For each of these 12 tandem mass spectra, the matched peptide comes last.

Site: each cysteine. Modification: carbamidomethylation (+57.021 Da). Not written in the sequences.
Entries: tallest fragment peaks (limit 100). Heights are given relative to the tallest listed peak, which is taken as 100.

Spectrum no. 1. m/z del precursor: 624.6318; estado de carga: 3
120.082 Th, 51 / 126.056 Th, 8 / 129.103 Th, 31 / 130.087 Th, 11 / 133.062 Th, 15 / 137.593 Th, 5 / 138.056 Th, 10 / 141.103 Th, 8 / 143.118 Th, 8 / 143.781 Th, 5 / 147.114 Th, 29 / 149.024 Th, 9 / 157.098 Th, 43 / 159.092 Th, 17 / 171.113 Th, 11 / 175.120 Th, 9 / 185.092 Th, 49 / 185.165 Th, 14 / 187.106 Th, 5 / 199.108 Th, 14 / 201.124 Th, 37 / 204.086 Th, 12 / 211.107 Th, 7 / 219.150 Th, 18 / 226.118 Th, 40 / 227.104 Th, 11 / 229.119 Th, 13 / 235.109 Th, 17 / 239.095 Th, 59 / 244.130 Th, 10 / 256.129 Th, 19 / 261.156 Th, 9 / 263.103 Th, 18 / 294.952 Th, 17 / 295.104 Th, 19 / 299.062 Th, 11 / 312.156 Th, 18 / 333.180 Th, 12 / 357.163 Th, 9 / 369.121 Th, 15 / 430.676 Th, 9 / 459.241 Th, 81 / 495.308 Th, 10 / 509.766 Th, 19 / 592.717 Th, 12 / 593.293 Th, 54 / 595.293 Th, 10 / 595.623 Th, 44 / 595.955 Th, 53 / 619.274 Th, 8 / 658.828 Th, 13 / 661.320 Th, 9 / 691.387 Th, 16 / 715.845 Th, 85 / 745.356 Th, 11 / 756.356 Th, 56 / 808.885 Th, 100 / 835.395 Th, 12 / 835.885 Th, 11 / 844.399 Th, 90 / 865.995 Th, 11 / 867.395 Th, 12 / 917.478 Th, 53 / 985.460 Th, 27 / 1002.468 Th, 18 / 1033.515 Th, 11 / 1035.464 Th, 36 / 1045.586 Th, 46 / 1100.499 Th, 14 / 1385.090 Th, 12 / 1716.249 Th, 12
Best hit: SPAWNETGRQPNSWNK (highly likely, 90%)
Mass error: +1.3 ppm
Assigned peaks: 129.103 (y1-H2O), 130.087 (y1-NH3), 147.114 (y1), 157.098 (a2), 159.092 (Imm-W), 185.092 (b2), 244.130 (y2-NH3), 256.129 (b3), 261.156 (y2), 595.623 (y15 3+), 595.955 (y15 3+ 13C), 658.828 (y11 2+), 715.845 (y12 2+), 745.356 (y6), 808.885 (y13 2+), 835.395 (y14-H2O 2+), 835.885 (y14-NH3 2+), 844.399 (y14 2+)

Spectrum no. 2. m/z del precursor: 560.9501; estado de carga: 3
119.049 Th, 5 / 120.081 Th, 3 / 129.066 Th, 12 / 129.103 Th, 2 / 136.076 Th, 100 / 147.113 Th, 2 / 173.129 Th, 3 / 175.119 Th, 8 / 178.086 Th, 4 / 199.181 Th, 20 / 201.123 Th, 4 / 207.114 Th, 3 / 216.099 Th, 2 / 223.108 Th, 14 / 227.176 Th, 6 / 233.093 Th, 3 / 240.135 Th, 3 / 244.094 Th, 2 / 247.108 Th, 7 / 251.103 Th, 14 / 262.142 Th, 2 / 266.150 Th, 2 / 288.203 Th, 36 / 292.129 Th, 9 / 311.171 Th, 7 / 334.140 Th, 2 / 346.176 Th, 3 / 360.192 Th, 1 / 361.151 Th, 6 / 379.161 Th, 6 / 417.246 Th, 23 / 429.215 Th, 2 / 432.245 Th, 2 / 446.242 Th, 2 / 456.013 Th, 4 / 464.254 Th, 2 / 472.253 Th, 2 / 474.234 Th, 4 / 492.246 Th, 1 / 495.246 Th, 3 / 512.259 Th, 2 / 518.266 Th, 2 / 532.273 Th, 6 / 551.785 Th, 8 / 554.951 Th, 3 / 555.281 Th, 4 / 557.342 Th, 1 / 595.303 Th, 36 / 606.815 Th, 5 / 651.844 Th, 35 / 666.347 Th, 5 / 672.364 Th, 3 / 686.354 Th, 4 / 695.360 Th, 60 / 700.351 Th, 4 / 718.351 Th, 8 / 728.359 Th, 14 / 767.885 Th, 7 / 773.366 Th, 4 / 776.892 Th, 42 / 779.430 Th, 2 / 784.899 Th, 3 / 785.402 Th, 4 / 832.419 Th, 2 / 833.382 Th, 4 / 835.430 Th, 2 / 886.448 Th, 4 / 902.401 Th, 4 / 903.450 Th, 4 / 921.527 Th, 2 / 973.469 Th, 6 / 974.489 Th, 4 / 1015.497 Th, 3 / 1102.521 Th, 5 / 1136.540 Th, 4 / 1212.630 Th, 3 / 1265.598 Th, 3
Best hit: GAYSLSIRDWDEIR (almost certain, 99%)
Mass error: +1.0 ppm
Assigned peaks: 129.066 (b2), 136.076 (Imm-Y), 173.129 (internal SL-CO), 175.119 (y1), 201.123 (internal SL), 223.108 (internal YS-CO), 233.093 (internal YS-H2O), 251.103 (internal YS), 288.203 (y2), 292.129 (b3), 361.151 (b4-H2O), 379.161 (b4), 417.246 (y3), 464.254 (a5), 472.253 (internal SIRD), 474.234 (b5-H2O), 492.246 (b5), 495.246 (y7 2+), 518.266 (y12 3+), 532.273 (y4), 551.785 (y8 2+), 554.951 (parent-H2O 3+), 555.281 (parent-H2O 3+ 13C), 595.303 (y9 2+), 651.844 (y10 2+), 686.354 (y11-H2O 2+), 695.360 (y11 2+), 718.351 (y5), 767.885 (y12-H2O 2+), 776.892 (y12 2+), 833.382 (y6)

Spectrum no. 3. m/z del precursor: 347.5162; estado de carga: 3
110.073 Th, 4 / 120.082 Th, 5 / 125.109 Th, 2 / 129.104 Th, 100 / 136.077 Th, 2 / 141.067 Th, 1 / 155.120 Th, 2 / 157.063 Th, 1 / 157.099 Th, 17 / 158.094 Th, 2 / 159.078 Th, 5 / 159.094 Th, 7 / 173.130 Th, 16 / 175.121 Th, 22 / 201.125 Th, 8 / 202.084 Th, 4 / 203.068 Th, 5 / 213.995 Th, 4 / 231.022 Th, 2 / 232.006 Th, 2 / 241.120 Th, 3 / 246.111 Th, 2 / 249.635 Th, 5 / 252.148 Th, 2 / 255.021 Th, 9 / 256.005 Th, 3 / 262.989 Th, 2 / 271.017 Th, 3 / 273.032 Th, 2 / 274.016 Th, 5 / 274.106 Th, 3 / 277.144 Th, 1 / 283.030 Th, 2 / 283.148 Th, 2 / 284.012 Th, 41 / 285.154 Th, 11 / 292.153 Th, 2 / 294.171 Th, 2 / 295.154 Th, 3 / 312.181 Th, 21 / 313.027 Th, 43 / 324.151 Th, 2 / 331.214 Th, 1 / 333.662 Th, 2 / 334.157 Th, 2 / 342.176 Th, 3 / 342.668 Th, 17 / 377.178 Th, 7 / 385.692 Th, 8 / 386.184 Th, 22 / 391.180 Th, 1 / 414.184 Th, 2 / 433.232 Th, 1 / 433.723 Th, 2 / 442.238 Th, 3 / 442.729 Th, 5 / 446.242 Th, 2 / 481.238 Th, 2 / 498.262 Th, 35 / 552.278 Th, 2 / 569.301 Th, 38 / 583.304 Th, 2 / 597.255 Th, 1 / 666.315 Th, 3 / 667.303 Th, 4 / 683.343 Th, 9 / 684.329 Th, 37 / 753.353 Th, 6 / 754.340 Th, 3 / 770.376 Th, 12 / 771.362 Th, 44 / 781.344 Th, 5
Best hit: GVLSN[Deamidated]AWHR (almost certain, 99%)
Mass error: +6.6 ppm
Assigned peaks: 110.073 (Imm-H), 129.104 (a2), 157.099 (b2), 158.094 (y1-NH3), 159.094 (Imm-W), 173.130 (internal LS-CO), 175.121 (y1), 201.125 (internal LS), 203.068 (internal SN[Deamidated]), 241.120 (y3-NH3 2+), 249.635 (y3 2+), 274.106 (internal SN[Deamidated]A), 285.154 (y4 2+), 294.171 (y2-H2O), 295.154 (y2-NH3), 312.181 (y2), 324.151 (internal WH), 334.157 (y5-NH3 2+), 342.668 (y5 2+), 377.178 (y6-H2O 2+), 386.184 (y6 2+), 433.723 (y7-H2O 2+), 442.729 (y7 2+), 481.238 (y3-NH3), 498.262 (y3), 552.278 (y4-NH3), 569.301 (y4), 667.303 (y5-NH3), 684.329 (y5), 753.353 (y6-H2O), 754.340 (y6-NH3), 771.362 (y6)

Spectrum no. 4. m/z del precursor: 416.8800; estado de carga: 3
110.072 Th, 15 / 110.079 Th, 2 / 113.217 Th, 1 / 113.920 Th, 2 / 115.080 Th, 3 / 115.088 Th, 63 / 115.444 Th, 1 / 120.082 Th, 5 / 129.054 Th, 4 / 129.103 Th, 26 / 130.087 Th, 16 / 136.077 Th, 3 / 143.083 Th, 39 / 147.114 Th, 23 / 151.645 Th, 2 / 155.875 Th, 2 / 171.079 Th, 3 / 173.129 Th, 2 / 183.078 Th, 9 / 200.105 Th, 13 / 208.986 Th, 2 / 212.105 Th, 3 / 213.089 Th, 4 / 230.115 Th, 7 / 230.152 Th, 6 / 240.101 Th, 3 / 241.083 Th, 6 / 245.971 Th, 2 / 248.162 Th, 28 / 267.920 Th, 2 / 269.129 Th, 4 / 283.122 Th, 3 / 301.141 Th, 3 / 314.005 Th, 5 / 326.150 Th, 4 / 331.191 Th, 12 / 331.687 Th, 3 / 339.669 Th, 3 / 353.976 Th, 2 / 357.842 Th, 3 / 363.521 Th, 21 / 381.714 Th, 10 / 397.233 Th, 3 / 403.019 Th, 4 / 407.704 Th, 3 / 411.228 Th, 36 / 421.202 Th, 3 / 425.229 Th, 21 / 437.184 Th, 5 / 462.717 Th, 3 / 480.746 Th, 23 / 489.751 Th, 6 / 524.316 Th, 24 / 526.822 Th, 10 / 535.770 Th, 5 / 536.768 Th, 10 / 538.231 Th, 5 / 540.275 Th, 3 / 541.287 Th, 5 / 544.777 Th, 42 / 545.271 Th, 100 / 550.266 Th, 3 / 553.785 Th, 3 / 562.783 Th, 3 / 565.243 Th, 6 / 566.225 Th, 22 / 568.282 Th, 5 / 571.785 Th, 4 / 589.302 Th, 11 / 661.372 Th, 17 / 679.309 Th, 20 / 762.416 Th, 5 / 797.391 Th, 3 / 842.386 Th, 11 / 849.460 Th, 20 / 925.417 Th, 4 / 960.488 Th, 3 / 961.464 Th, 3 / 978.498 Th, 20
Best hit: AAQESTHIYTK (almost certain, 99%)
Mass error: +2.8 ppm
Assigned peaks: 110.072 (Imm-H), 115.088 (a2), 129.103 (y1-H2O), 130.087 (y1-NH3), 136.077 (Imm-Y), 143.083 (b2), 147.114 (y1), 200.105 (internal AQ), 230.152 (y2-H2O), 248.162 (y2), 326.150 (internal STH), 331.191 (y5 2+), 381.714 (y6 2+), 411.228 (y3), 425.229 (y7 2+), 480.746 (y8-H2O 2+), 489.751 (y8 2+), 524.316 (y4), 544.777 (y9-H2O 2+), 545.271 (y9-NH3 2+), 553.785 (y9 2+), 589.302 (y10 2+), 661.372 (y5), 762.416 (y6), 849.460 (y7), 960.488 (y8-H2O), 961.464 (y8-NH3), 978.498 (y8)

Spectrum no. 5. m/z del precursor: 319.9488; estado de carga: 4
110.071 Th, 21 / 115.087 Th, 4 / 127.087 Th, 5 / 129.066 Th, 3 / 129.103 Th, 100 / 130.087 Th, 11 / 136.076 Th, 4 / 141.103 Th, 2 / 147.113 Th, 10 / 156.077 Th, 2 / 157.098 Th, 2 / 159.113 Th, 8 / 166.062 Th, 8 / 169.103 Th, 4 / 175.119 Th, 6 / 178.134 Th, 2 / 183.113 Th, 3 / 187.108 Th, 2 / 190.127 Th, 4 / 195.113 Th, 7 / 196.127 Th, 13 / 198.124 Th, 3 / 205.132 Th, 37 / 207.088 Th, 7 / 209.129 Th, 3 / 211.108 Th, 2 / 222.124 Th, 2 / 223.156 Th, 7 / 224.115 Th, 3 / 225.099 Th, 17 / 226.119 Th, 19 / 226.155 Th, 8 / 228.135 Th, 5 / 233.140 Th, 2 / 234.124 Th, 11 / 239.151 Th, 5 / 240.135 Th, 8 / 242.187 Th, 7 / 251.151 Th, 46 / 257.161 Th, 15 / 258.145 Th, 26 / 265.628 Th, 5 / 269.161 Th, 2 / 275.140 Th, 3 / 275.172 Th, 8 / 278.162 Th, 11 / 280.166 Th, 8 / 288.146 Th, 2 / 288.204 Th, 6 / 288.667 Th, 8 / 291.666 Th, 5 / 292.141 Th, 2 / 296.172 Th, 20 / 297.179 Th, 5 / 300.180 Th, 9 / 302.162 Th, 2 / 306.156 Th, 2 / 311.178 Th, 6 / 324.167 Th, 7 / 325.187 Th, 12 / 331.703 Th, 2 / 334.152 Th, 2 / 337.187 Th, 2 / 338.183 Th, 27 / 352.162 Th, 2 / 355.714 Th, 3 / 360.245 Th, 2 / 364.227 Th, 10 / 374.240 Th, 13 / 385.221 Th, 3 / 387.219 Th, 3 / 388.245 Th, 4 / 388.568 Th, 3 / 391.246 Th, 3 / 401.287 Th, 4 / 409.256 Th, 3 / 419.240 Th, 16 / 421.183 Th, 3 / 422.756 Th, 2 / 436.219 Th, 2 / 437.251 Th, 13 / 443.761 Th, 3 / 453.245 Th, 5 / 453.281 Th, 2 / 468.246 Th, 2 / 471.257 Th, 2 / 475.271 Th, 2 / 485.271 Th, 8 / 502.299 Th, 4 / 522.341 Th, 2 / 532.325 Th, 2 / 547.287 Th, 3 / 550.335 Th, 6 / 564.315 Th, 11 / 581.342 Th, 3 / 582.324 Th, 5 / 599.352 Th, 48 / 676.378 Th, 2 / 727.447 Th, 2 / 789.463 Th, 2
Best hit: LHSVLKPQVQK (almost certain, 99%)
Mass error: -0.2 ppm
Assigned peaks: 110.071 (Imm-H), 129.103 (y1-H2O), 130.087 (y1-NH3), 147.113 (y1), 223.156 (a2), 233.140 (b2-H2O), 251.151 (b2), 257.161 (y2-H2O), 258.145 (y2-NH3), 275.172 (y2), 291.666 (y5-NH3 2+), 300.180 (y5 2+), 306.156 (internal HSV-H2O), 324.167 (internal HSV), 325.187 (internal PQV), 338.183 (b3), 355.714 (y6-NH3 2+), 364.227 (y6 2+), 374.240 (y3), 388.245 (b7 2+), 388.568 (y10 3+), 409.256 (a4), 419.240 (b4-H2O), 437.251 (b4), 443.761 (b8-NH3 2+), 453.245 (internal PQVQ), 453.281 (internal KPQV), 485.271 (y4-NH3), 502.299 (y4), 522.341 (a5), 532.325 (b5-H2O), 550.335 (b5), 582.324 (y5-NH3), 599.352 (y5), 727.447 (y6)

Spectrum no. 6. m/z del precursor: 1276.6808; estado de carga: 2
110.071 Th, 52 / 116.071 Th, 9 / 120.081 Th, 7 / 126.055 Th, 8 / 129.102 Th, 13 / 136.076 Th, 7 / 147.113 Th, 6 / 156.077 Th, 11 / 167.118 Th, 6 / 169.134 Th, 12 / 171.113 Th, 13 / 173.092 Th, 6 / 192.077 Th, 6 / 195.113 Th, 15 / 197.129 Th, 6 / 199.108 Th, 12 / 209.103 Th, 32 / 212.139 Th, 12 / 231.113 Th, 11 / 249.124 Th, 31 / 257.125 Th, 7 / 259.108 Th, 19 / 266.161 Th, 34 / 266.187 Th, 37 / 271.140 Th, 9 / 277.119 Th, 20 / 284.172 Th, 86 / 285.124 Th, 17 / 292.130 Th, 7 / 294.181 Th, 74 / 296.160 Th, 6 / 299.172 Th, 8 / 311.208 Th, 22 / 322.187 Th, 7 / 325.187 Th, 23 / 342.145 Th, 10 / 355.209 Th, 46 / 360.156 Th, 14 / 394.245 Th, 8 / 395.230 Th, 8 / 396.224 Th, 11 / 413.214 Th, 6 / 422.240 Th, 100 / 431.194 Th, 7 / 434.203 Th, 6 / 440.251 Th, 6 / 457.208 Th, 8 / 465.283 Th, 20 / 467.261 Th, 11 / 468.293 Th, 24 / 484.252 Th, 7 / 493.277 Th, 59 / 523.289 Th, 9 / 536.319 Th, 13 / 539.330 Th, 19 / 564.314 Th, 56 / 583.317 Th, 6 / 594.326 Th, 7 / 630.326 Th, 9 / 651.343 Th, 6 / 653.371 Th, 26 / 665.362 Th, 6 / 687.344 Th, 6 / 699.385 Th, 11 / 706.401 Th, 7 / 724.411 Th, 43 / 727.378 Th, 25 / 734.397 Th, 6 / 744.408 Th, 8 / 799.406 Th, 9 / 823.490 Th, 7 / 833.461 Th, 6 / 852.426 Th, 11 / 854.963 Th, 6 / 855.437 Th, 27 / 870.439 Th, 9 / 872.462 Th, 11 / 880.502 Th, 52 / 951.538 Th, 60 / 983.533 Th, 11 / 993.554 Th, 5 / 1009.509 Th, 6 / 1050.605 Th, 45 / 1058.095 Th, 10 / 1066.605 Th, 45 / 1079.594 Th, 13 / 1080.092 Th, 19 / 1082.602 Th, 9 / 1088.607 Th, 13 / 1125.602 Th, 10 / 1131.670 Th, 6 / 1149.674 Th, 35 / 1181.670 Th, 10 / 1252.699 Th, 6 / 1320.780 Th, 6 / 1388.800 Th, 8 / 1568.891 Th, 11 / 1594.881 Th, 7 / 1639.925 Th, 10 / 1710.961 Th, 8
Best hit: EFTPPVQAAYQK[Carbamyl]VVAGVANALAHK (almost certain, 98%)
Mass error: -3.0 ppm
Assigned peaks: 110.071 (Imm-H), 120.081 (Imm-F), 129.102 (y1-H2O), 136.076 (Imm-Y), 147.113 (y1), 249.124 (a2), 257.125 (internal ANA), 259.108 (b2-H2O), 266.161 (y2-H2O), 271.140 (internal QAA), 277.119 (b2), 284.172 (y2), 294.181 (internal PPV), 296.160 (internal TPP), 299.172 (internal VQA), 322.187 (internal LAH), 325.187 (internal PVQ), 355.209 (y3), 360.156 (b3-H2O), 395.230 (internal TPPV), 396.224 (internal PVQA), 422.240 (internal PPVQ), 434.203 (internal QAAY), 457.208 (b4-H2O), 467.261 (internal PVQAA), 468.293 (y4), 493.277 (internal PPVQA), 539.330 (y5), 564.314 (internal PPVQAA), 630.326 (internal PVQAAY), 653.371 (y6), 724.411 (y7), 799.406 (b7), 833.461 (y16-NH3 2+), 852.426 (b8-H2O), 870.439 (b8), 880.502 (y9), 951.538 (y10), 1050.605 (y11), 1079.594 (y21-NH3 2+), 1080.092 (y21-NH3 2+ 13C), 1149.674 (y12), 1320.780 (y13), 1594.881 (y15-NH3)

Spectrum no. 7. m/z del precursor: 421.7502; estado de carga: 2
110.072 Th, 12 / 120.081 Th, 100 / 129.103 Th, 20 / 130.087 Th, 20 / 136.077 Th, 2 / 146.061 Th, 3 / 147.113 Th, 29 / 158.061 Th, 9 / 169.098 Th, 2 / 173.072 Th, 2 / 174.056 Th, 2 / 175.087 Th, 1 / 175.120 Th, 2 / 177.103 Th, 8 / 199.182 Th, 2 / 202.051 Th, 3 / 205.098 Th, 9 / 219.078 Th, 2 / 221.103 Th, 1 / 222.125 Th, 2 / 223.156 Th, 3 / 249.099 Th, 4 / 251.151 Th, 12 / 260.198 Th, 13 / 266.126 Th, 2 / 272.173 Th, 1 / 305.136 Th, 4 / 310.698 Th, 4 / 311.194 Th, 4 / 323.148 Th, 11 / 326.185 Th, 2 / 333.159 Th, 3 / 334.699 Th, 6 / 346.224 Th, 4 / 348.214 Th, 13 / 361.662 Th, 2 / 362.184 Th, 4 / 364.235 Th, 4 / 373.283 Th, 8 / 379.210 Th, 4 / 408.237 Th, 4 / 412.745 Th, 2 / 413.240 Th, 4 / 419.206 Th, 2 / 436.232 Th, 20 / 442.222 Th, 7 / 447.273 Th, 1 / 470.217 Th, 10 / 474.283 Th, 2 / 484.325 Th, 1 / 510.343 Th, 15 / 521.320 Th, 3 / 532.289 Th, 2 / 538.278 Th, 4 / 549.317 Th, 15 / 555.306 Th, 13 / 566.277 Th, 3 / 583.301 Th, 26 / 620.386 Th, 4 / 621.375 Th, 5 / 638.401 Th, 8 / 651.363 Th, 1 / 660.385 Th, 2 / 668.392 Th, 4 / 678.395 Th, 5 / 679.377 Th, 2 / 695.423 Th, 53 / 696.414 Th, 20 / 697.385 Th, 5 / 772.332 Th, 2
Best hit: FGQHLIK (almost certain, 99%)
Mass error: +5.7 ppm
Assigned peaks: 110.072 (Imm-H), 120.081 (Imm-F), 129.103 (y1-H2O), 130.087 (y1-NH3), 147.113 (y1), 177.103 (a2), 205.098 (b2), 223.156 (internal HL-CO), 251.151 (internal HL), 260.198 (y2), 266.126 (internal QH), 311.194 (y5-NH3 2+), 323.148 (internal GQH), 333.159 (b3), 348.214 (y6 2+), 364.235 (internal HLI), 373.283 (y3), 379.210 (internal QHL), 412.745 (parent-H2O 2+), 413.240 (parent-NH3 2+), 436.232 (internal GQHL), 442.222 (a4), 470.217 (b4), 510.343 (y4), 555.306 (a5), 566.277 (b5-NH3), 583.301 (b5), 621.375 (y5-NH3), 638.401 (y5), 678.395 (y6-NH3), 695.423 (y6)

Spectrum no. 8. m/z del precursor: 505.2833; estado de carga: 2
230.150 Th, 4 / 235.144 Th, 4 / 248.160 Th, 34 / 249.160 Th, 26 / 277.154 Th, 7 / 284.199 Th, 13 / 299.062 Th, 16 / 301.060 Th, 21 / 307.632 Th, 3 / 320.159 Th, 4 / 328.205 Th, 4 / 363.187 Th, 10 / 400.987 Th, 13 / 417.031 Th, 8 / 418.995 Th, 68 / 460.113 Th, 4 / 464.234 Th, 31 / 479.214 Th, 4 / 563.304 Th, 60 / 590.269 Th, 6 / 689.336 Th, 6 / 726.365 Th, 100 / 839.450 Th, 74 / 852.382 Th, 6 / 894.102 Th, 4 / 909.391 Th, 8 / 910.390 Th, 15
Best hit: GILYVTDTK (almost certain, 99%)
Mass error: +2.9 ppm
Assigned peaks: 230.150 (y2-H2O), 248.160 (y2), 249.160 (internal LY-CO), 277.154 (internal LY), 284.199 (b3), 363.187 (y3), 464.234 (y4), 479.214 (internal YVTD), 563.304 (y5), 726.365 (y6), 839.450 (y7)

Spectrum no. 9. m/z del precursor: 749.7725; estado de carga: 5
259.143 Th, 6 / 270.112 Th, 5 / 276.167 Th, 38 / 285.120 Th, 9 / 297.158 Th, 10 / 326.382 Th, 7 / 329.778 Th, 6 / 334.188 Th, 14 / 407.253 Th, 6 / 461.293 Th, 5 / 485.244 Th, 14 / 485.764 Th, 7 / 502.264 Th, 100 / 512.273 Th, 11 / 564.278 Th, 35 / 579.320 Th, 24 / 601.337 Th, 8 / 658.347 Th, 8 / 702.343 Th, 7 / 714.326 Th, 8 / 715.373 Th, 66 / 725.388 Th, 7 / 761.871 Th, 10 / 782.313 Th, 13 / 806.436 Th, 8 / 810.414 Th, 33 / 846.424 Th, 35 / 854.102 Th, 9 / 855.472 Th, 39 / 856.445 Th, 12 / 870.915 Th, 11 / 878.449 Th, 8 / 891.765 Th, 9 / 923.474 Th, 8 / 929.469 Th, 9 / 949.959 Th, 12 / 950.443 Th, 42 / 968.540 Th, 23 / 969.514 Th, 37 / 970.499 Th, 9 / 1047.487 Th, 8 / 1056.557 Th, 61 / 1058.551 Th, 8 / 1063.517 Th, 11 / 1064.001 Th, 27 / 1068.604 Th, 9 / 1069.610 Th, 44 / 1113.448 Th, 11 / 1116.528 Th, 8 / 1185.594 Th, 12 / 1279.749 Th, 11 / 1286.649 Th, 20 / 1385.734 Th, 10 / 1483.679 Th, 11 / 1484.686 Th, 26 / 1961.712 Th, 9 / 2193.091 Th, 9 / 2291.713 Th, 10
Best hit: NISAGSLGSLLGHHHGQGAESDPHVTEPLMGGVPETR (highly likely, 90%)
Mass error: +5.0 ppm
Assigned peaks: 259.143 (y2-NH3), 276.167 (y2), 297.158 (b3-H2O), 334.188 (internal PHV), 485.244 (y4-NH3), 502.264 (y4), 564.278 (internal PHVTE), 601.337 (y5), 658.347 (y6), 715.373 (y7), 810.414 (y15 2+), 846.424 (y8), 854.102 (b26 3+), 929.469 (b28 3+), 1056.557 (y10), 1063.517 (b22 2+), 1185.594 (y11), 1286.649 (y12), 1385.734 (y13)

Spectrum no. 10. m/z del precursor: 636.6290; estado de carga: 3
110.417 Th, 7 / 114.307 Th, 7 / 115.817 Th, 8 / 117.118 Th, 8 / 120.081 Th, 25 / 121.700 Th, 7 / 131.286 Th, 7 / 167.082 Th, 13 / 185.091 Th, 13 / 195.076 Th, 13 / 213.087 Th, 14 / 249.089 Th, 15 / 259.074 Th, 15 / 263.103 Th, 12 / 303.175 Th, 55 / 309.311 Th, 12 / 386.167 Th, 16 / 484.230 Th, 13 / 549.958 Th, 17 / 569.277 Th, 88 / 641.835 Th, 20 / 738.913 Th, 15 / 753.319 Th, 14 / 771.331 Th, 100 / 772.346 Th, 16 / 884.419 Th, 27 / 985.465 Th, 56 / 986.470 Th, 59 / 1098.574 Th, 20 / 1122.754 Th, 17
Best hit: M[Oxidation]ESDFALLTLSDHEQR (highly likely, 90%)
Mass error: -4.1 ppm
Assigned peaks: 120.081 (Imm-F), 213.087 (b2-CH4SO), 249.089 (a2), 259.074 (b2-H2O), 263.103 (internal DF), 303.175 (y2), 386.167 (y6 2+), 484.230 (y8-H2O 2+), 569.277 (y4), 641.835 (y11 2+), 753.319 (y6-H2O), 771.331 (y6), 884.419 (y7), 985.465 (y8), 986.470 (y8 13C)

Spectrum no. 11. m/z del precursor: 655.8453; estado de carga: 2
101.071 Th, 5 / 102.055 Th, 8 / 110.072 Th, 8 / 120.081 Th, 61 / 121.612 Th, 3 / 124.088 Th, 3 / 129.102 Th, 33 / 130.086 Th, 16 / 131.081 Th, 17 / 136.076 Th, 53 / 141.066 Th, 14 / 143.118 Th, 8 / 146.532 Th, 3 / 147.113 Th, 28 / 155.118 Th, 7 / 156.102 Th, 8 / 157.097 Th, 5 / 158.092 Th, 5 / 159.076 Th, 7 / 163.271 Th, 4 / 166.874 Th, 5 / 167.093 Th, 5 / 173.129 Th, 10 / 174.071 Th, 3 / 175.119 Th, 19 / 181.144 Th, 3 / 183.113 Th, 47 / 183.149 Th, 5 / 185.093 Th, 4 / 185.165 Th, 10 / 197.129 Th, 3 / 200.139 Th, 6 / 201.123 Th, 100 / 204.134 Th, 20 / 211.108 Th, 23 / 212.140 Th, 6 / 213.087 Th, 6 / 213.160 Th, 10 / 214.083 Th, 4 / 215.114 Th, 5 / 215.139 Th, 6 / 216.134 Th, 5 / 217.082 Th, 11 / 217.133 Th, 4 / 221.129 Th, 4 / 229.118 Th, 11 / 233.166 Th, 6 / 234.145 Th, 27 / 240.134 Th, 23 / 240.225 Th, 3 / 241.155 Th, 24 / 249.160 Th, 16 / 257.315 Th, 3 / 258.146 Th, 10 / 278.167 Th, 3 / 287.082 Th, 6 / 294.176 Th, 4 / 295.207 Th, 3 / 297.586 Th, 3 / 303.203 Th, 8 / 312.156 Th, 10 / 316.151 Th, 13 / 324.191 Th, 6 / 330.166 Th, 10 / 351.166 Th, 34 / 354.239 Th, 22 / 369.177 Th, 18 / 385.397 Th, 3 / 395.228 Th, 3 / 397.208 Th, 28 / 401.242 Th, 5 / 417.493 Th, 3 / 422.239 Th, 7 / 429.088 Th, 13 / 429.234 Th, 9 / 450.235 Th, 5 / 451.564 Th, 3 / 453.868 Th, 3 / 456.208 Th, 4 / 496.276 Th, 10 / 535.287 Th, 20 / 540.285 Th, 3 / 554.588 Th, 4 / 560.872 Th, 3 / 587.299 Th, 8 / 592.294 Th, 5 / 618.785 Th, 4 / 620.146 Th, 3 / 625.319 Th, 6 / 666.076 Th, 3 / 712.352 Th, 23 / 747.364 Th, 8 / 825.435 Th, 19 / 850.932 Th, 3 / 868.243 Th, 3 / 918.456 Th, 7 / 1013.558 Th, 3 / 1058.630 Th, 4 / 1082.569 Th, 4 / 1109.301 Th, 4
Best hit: EVGTVLSQ[Deamidated]VYSK (highly likely, 95%)
Mass error: -0.4 ppm
Assigned peaks: 102.055 (a1), 129.102 (y1-H2O), 130.086 (y1-NH3), 136.076 (Imm-Y), 147.113 (y1), 201.123 (a2), 211.108 (b2-H2O), 216.134 (y2-H2O), 229.118 (b2), 234.145 (y2), 258.146 (a3), 312.156 (internal LSQ[Deamidated]-H2O), 316.151 (internal SQ[Deamidated]V), 330.166 (internal LSQ[Deamidated]), 369.177 (b4-H2O), 397.208 (y3), 401.242 (internal TVLS), 429.234 (internal VLSQ[Deamidated]), 496.276 (y4), 625.319 (y5), 712.352 (y6), 825.435 (y7), 1082.569 (y10)

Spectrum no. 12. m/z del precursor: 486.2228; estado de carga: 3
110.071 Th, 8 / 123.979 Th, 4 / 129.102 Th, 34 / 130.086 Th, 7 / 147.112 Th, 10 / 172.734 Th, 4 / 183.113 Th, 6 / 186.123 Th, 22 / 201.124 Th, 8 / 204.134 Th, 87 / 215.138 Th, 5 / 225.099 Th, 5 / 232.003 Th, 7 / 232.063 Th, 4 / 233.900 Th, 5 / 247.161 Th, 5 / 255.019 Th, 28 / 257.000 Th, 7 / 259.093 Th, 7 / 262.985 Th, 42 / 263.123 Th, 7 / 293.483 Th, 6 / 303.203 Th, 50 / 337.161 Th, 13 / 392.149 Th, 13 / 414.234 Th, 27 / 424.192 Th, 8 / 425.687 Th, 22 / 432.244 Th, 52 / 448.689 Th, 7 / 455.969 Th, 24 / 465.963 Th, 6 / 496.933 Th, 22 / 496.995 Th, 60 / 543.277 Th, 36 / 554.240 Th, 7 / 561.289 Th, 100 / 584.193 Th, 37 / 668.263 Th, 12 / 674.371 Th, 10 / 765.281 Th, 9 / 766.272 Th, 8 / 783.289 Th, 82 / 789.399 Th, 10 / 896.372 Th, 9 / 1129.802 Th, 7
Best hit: AQHSEN[Deamidated]DLEEVGK (almost certain, 98%)
Mass error: -0.8 ppm
Assigned peaks: 110.071 (Imm-H), 129.102 (y1-H2O), 130.086 (y1-NH3), 147.112 (y1), 186.123 (y2-H2O), 204.134 (y2), 225.099 (internal HS), 259.093 (internal EE), 303.203 (y3), 337.161 (b3), 392.149 (b7 2+), 414.234 (y4-H2O), 424.192 (b4), 432.244 (y4), 448.689 (b8 2+), 543.277 (y5-H2O), 561.289 (y5), 668.263 (b6), 674.371 (y6), 765.281 (b7-H2O), 766.272 (b7-NH3), 783.289 (b7), 789.399 (y7), 896.372 (b8)

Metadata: The sample originates from Homo sapiens. Protein cleavage by trypsin. Fragmentation by HCD.